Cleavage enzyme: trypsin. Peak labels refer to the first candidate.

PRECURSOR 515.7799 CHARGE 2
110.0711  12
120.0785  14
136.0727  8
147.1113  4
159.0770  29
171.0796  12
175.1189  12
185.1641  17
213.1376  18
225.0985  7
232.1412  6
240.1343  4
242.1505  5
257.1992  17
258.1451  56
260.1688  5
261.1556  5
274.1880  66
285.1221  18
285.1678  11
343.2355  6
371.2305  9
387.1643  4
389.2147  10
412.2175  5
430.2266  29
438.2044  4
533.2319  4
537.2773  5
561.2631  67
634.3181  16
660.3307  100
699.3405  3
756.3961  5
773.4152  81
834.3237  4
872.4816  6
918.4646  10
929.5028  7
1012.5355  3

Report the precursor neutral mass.
Using (m/z − 1.00728) × 2, the mass is 1029.545 Da.

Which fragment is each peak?
y1 175.1189; y2 274.1880; y3 389.2147; y5 561.2631; y6 660.3307; y7 773.4152; y8 872.4816; y9 929.5028; b2 159.0770; b3 258.1451; b4 371.2305; y7-NH3 756.3961; b3-H2O 240.1343; a4 343.2355

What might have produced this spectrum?
* TGVIVGDDVR (prob. 0.99)